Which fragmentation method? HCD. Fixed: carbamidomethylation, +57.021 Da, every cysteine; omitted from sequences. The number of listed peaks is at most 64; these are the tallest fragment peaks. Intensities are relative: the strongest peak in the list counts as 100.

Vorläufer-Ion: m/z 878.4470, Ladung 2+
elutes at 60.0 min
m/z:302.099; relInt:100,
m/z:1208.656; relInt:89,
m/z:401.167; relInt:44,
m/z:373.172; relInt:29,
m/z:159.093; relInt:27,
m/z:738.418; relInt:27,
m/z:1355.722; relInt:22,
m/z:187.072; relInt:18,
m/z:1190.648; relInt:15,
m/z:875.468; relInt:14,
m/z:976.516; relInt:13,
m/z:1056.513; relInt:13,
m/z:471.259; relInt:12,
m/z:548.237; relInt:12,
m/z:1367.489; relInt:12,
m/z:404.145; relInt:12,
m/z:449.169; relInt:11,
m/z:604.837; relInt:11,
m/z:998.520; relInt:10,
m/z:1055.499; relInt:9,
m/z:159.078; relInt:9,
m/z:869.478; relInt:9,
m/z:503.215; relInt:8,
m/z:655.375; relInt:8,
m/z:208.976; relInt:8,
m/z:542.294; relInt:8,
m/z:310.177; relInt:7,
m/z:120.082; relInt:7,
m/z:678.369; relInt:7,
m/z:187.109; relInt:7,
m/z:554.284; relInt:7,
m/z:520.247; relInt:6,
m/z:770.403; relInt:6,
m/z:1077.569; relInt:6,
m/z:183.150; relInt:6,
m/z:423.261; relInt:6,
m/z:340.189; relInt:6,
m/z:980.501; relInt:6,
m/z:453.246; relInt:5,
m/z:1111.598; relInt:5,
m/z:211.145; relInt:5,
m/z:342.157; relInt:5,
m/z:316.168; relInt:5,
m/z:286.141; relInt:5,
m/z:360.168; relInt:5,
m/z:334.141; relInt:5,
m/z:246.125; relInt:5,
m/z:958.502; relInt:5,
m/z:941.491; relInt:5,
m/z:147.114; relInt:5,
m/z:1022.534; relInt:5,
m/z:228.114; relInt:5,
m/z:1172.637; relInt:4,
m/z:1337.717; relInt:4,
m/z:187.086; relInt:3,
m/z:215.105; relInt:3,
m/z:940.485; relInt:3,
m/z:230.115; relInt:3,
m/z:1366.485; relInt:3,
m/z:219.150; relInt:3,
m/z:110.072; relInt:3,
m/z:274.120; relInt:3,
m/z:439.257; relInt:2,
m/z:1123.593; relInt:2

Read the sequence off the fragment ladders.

Precursor m/z 878.4470, charge 2+, neutral mass 1754.879 Da.

y-ion series, C-terminus onward, starting at 19.018 (water plus a proton):
y? 471.259: +452.241 = an unread stretch
y? 542.294: +71.035 = A
y? 655.375: +113.081 = L/I
y? 770.403: +115.028 = D
y? 869.478: +99.075 = V
y? 998.520: +129.042 = E
y? 1111.598: +113.078 = L/I
y? 1208.656: +97.058 = P
y? 1355.722: +147.066 = F
Remaining mass between the last y ion and MH+: 400.16 = an unread stretch

For the b series, read from the N-terminus and start from a proton (1.007):
b? 187.072: +186.065 = maybe W, or A + D, or E + G; order not shown
b? 302.099: +115.027 = D
b? 401.167: +99.068 = V
b? 548.237: +147.070 = F

These steps get as far as {186.065}DVFPLEVDLA{452.241}, leaving the gaps open. I and L are not distinguished.

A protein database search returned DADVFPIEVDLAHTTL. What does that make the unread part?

The gap of 186.065 is DA, calculated 186.064.
The gap of 452.241 is HTTL, calculated 452.238.
Total: 1754.873 Da calculated, 1754.879 Da from the precursor.

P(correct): 99%
Fragment annotation:
* 471.259 = y4
* 542.294 = y5
* 655.375 = y6
* 770.403 = y7
* 869.478 = y8
* 998.520 = y9
* 1111.598 = y10
* 1208.656 = y11
* 604.837 = y11++
* 1355.722 = y12
* 678.369 = y12++
* 187.072 = b2
* 302.099 = b3
* 401.167 = b4
* 548.237 = b5
* 453.246 = y4-H2O
* 980.501 = y9-H2O
* 1190.648 = y11-H2O
* 1337.717 = y12-H2O
* 159.078 = a2
* 373.172 = a4
* 183.150 = PI-CO internal
* 187.109 = DV-CO internal
* 211.145 = PI internal
* 215.105 = DV internal
* 286.141 = ADV internal
* 340.189 = PIE internal
* 439.257 = PIEV internal
* 554.284 = PIEVD internal
* 110.072 = immonium H
* 120.082 = immonium F